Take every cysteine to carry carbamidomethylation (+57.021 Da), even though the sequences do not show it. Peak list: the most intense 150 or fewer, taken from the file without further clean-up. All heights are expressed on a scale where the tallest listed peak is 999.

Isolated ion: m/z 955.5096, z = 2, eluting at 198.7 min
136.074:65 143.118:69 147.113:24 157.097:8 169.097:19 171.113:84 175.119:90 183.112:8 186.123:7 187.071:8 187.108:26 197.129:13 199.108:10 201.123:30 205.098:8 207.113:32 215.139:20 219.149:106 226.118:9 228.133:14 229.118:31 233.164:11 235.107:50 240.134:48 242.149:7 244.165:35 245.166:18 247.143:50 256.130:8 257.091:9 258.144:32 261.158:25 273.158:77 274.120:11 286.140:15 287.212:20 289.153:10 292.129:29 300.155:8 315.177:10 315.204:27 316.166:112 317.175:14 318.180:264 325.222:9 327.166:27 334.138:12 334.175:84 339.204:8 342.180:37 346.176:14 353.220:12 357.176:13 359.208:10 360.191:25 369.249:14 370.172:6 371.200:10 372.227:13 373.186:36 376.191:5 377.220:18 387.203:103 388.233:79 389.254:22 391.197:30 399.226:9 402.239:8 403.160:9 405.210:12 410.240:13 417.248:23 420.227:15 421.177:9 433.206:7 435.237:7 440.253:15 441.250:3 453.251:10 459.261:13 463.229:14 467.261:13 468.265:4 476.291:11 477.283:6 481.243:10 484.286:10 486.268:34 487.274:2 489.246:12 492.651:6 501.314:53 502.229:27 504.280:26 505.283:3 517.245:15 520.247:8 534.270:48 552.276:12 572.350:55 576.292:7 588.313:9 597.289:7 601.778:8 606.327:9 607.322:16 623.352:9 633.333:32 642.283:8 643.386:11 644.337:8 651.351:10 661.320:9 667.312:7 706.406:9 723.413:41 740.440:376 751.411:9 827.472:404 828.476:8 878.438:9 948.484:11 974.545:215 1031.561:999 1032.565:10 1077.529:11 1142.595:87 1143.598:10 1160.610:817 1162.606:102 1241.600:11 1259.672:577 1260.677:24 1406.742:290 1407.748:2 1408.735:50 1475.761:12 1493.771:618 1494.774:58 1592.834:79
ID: GIFVSFVEGFSPAALGGVR
Chance of being right: 99%
Elemental formula: C90H136N22O24; Calculated mass: 1909.0098 Da; Precursor error: -2.7 ppm; Intensity explained: 83%; Cleavages seen: 15 of 18; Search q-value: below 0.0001; Source protein: Putative syntenin (G4VM57); Protein positions: 134-152; Organism: Schistosoma mansoni; Measured neutral mass: 1909.005 Da; Residues the ladder does not order: G1-I2, G16-V18
Interpreted peaks: a2 at 143.118; int(GV) at 157.097; int(PA) at 169.097; b2 at 171.113; y1 at 175.119; int(EG) at 187.071; int(VS) at 187.108; int(VE-28) at 201.123; int(GF) at 205.098; int(SF-28) at 207.113; int(FV-28) at 219.149; int(LGG) at 228.133; int(VE) at 229.118; int(IF-28) at 233.164; int(SF) at 235.107; int(PAA) at 240.134; int(ALG) at 242.149; int(FV) at 247.143; int(SPA) at 256.130; int(IF) at 261.158; int(GFS-18) at 274.120; int(VEG) at 286.140; int(GFS) at 292.129; int(FVS-18) at 316.166; b3 at 318.180; int(SPAA) at 327.166; int(EGF) at 334.138; int(FVS) at 334.175; int(PAAL) at 353.220; y4-17 at 371.200; y4 at 388.233; a4 at 389.254; int(PAALG) at 410.240; b4 at 417.248; int(FVEG) at 433.206; int(PAALGG) at 467.261; int(PAALGG) iso1 at 468.265; int(FVSF) at 481.243; y5-17 at 484.286; b5-18 at 486.268; b5-18 iso1 at 487.274; y5 at 501.314; b5 at 504.280; b5 iso1 at 505.283; y6 at 572.350; a6 at 623.352; b6-18 at 633.333; y7 at 643.386; b6 at 651.351; y8-17 at 723.413; y8 at 740.440; y9 at 827.472; y9 iso1 at 828.476; y10 at 974.545; y11 at 1031.561; y11 iso1 at 1032.565; y12-18 at 1142.595; y12-18 iso1 at 1143.598; y12 at 1160.610; y13 at 1259.672; y13 iso1 at 1260.677; y14 at 1406.742; y14 iso1 at 1407.748; y15-18 at 1475.761; y15 at 1493.771; y15 iso1 at 1494.774; y16 at 1592.834

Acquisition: The biological material was derived from Schistosoma mansoni. The study maps the proteins of the esophagus and gut of adult Schistosoma mansoni to find vaccine candidates targeted by protective immunity. Dissected esophageal fragments and male heads were compared by shotgun proteomics with the posterior third of the male body, used as a reference proteome for relative quantification. Sample conditions: material: male posterior third (back end); time: adult, 45 days after mouse infection; sex: male. The digesting enzyme was trypsin.